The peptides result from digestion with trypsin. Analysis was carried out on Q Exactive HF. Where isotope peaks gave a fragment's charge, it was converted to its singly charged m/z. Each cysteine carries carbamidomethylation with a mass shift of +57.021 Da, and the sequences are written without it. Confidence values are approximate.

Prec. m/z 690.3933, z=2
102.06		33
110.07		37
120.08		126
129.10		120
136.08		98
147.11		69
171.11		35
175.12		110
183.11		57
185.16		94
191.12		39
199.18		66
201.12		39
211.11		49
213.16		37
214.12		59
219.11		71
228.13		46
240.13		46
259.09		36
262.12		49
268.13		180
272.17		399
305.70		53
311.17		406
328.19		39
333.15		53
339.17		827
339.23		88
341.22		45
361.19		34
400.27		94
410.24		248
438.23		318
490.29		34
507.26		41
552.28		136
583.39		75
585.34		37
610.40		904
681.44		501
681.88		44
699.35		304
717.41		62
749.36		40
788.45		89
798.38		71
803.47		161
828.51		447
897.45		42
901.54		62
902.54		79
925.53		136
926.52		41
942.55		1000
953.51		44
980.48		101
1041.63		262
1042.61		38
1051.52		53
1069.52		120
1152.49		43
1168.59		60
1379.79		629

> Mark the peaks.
[(175.12, "y1"), (272.17, "y2"), (400.27, "y3"), (610.40, "y5"), (681.44, "y6"), (341.22, "y6++"), (828.51, "y7"), (942.55, "y8"), (1041.63, "y9"), (585.34, "y11++"), (211.11, "b2"), (268.13, "b3"), (339.17, "b4"), (438.23, "b5"), (552.28, "b6"), (699.35, "b7"), (925.53, "y8-NH3"), (183.11, "a2"), (240.13, "a3"), (311.17, "a4"), (410.24, "a5"), (681.88, "prec-NH3++"), (171.11, "internal-AV"), (191.12, "internal-FA-CO"), (214.12, "internal-VN"), (219.11, "internal-FA"), (228.13, "internal-VGA"), (262.12, "internal-NF"), (333.15, "internal-NFA"), (361.19, "internal-VNF"), (120.08, "imm(F)")]

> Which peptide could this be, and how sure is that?
  (pyro)-QVGAVNFAPLKPR [99%]

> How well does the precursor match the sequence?
By calculation the m/z is 690.3933, which means an error of -0.1 ppm.

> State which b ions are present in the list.
b2, b3, b4, b5, b6 and b7.

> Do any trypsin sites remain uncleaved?
Count: 0.